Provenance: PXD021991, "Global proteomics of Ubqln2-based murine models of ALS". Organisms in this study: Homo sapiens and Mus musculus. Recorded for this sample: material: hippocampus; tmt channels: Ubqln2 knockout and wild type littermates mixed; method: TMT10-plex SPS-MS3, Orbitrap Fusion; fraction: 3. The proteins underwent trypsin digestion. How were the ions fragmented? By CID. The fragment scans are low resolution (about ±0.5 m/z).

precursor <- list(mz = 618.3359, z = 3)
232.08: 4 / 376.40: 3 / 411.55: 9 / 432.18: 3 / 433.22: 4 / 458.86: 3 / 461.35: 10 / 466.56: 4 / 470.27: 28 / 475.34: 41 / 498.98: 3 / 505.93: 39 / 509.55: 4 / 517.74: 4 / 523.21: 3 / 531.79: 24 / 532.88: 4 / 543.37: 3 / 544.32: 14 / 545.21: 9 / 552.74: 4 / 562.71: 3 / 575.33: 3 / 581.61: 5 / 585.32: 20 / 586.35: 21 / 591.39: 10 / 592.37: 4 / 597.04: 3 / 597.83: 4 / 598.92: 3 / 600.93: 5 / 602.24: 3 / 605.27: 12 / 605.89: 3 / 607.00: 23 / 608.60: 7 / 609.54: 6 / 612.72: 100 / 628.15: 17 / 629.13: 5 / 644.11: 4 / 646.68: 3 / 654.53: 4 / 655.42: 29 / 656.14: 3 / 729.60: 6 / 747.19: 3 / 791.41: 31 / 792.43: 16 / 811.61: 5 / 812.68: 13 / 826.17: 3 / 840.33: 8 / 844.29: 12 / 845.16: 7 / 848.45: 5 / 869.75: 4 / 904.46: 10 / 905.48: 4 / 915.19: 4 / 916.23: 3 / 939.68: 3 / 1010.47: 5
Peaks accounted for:
232.08	y2
432.18	y4
475.34	b7++
531.79	b8++
544.32	b3
605.27	b9++
607.00	y11++
612.72	p-H2O+++
791.41	y7
792.43	y7 iso1
811.61	b13++
840.33	b14++
904.46	y8
905.48	y8 iso1
Top hit: (tmt)-QGEPGNHIFVLAEGR, 0.99
Elemental formula: C79[13C]4H130N23[15N]O24
Monoisotopic mass: 1851.9794 Da
Share of listed intensity explained: 45%
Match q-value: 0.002
Measured neutral mass: 1851.986 Da
Residues the ladder does not order: Q1-E3, G5-H7, V10-L11, A12-E13